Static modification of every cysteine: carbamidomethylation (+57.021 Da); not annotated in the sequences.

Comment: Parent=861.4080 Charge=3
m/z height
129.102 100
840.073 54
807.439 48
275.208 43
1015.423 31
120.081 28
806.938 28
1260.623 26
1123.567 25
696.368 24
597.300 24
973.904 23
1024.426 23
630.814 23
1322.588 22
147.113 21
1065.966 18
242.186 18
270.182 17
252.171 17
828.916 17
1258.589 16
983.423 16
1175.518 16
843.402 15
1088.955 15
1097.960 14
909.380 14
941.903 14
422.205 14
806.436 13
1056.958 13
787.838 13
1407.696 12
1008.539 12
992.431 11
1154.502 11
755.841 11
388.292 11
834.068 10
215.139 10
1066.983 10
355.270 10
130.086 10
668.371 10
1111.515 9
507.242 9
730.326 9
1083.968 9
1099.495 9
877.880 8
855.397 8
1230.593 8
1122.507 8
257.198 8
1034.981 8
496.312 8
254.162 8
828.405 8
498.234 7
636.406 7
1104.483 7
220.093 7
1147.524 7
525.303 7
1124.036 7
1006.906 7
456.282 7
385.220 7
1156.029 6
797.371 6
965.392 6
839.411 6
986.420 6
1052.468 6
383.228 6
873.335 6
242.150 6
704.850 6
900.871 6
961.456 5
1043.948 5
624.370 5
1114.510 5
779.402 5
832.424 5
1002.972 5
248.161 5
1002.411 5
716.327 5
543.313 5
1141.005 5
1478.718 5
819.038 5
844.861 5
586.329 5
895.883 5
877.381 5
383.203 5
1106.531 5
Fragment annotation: imm(F) 120.08, y1-H2O 129.10, y1-NH3 130.09, y1 147.11, internal-LK 242.19, b2 254.16, y2-H2O 257.20, y2 275.21, b3 383.20, y6^2 383.23, y3 388.29, b7^2 422.21, b5 597.30, y10^2 630.81, y5 636.41, a6 668.37, b6 696.37, b12^2 730.33, b7-CH4SO 779.40, b13^2 787.84, precursor-CH4SO^3 840.07, b7 843.40, b14^2 844.86, precursor-H2O^3 855.40, b15-NH3^2 900.87, b15^2 909.38, b16-NH3^2 965.39, b16^2 973.90, y8 1008.54, b17-H2O^2 1015.42, b17^2 1024.43, b18-H2O^2 1088.96, b18^2 1097.96, b9 1104.48, y9-NH3 1106.53, b10-CH4SO 1111.52, y9 1123.57, a10 1147.52, b19^2 1154.50, y19-H2O^2 1156.03, b10 1175.52, b11-CH4SO 1258.59, y10 1260.62, b11 1322.59, y11 1407.70, y12 1478.72
Candidate: RPEVDVM(+15.99)CTAFHDNEETFLKK, probability 99%
Error: +3.1 ppm
Share of listed intensity explained: 61%
Backbone bonds with an ion: 17 of 20
Neutral mass: 2581.202 Da

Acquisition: The analysed material came from Homo sapiens. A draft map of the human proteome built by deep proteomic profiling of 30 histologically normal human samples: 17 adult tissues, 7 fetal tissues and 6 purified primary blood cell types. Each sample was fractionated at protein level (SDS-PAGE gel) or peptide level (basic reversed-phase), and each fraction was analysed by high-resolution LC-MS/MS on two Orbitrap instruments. Conditions of this sample: clinical group: histologically normal; time: fetal; material: gut; extract: basic reversed-phase peptide fractionation; method: basic reversed-phase fractionation, LTQ Orbitrap Elite; fraction: 08. Frag. method: HCD.